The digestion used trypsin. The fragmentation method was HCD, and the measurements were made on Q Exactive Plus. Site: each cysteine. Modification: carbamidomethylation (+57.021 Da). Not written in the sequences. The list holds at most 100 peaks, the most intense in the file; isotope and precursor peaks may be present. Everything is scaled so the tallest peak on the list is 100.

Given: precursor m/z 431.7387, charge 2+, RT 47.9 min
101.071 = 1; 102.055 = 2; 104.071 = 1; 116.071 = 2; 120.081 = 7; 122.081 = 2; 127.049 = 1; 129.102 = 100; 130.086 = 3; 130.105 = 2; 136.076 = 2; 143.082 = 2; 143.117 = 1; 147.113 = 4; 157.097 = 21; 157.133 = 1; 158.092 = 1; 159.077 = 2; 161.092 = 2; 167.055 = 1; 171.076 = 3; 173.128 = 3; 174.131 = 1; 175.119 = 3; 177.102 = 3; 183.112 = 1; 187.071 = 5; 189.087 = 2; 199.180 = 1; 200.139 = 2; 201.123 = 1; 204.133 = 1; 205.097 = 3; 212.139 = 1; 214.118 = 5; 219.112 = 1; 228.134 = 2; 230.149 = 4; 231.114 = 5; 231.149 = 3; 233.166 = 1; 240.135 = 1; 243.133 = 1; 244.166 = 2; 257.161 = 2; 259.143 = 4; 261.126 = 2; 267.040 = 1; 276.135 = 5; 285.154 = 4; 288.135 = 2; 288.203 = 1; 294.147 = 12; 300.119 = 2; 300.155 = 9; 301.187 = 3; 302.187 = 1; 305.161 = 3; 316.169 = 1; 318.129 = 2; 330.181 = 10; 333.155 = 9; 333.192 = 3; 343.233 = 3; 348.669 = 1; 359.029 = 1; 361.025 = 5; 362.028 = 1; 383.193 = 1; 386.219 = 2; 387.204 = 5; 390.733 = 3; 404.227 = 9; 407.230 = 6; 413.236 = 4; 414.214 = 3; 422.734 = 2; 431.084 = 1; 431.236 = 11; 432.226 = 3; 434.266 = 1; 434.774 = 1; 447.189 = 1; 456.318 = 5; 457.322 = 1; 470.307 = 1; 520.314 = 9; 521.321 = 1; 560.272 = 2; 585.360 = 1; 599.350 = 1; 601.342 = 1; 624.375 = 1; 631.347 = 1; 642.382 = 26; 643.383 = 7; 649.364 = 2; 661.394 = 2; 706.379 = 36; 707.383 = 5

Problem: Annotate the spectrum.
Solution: [(147.113, "y1 +K"), (294.147, "y2 +M[Oxidation]"), (407.230, "y3 +L"), (520.314, "y4 +L"), (649.364, "y5 +E"), (706.379, "y6 +G"), (157.097, "b2 +GV"), (214.118, "b3 +G"), (130.086, "y1-NH3"), (230.149, "y2-CH4SO"), (276.135, "y2-H2O"), (343.233, "y3-CH4SO"), (456.318, "y4-CH4SO"), (585.360, "y5-CH4SO"), (631.347, "y5-H2O"), (642.382, "y6-CH4SO"), (129.102, "a2"), (422.734, "parent-H2O²⁺"), (159.077, "internal GE-CO"), (187.071, "internal GE"), (243.133, "internal EL"), (261.126, "internal LM[Oxidation]"), (300.155, "internal GEL"), (413.236, "internal GELL"), (102.055, "immonium E"), (130.105, "a2 13C"), (457.322, "y4-CH4SO 13C"), (521.321, "y4 13C"), (643.383, "y6-CH4SO 13C"), (707.383, "y6 13C")]

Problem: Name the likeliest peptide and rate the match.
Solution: GVGELLM[Oxidation]K [99%]

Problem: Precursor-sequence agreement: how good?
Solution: -0.2 ppm, based on a calculated m/z of 431.7388.

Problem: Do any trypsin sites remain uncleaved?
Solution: No missed cleavages.

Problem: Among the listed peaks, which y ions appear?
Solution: y1, y2, y3, y4, y5 and y6.

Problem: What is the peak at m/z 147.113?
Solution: Ion: y1. m/z: 147.113. Corresponds to the last residue (K), charge 1+.